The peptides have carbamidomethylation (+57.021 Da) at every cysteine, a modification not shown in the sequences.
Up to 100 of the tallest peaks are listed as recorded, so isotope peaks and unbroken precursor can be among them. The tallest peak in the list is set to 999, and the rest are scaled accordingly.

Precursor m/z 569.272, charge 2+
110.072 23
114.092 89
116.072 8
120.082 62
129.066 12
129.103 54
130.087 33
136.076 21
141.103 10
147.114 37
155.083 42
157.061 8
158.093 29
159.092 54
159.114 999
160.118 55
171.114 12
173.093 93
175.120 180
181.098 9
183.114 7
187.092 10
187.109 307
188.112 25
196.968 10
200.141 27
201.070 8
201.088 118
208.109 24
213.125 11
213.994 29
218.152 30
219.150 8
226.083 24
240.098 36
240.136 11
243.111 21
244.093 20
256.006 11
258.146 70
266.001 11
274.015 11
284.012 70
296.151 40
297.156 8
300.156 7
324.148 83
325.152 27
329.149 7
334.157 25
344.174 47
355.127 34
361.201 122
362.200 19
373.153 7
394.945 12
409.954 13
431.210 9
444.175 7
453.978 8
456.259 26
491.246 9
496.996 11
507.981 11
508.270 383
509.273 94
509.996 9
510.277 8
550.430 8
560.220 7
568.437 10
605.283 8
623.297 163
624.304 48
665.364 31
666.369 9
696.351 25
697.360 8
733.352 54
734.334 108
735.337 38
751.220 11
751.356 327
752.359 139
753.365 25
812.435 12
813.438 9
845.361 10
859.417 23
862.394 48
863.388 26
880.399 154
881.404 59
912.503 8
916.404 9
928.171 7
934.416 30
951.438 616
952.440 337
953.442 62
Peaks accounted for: 175.120 y1 +R, 361.201 y2 +W, 508.270 y3 +F, 623.297 y4 +D, 751.356 y5 +Q, 880.399 y6 +E, 951.438 y7 +A, 187.109 b2 +SV, 258.146 b3 +A, 158.093 y1-NH3, 344.174 y2-NH3, 491.246 y3-NH3, 605.283 y4-H2O, 733.352 y5-H2O, 734.334 y5-NH3, 862.394 y6-H2O, 934.416 y7-NH3, 240.136 b3-H2O, 159.114 a2, 171.114 VA internal, 173.093 AE-CO internal, 201.088 AE internal, 244.093 QD internal, 300.156 VAE internal, 329.149 AEQ internal, 334.157 FW internal, 444.175 AEQD internal, 120.082 F immonium, 159.092 W immonium, 160.118 a2 isotope, 188.112 b2 isotope, 509.273 y3 isotope, 510.277 y3 2nd isotope, 624.304 y4 isotope, 735.337 y5-NH3 isotope, 752.359 y5 isotope, 753.365 y5 2nd isotope, 881.404 y6 isotope, 952.440 y7 isotope, 953.442 y7 2nd isotope
What it could be:
  SVAEQDFWR	almost certain, 99%
Chemical formula: C51H72N14O16
Matched intensity: 80%
Bond coverage: 7 of 8
Organism: Homo sapiens
Precursor neutral mass: 1136.529 Da

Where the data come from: Sample source (organism): Homo sapiens. Tandem mass spectra were obtained by HCD.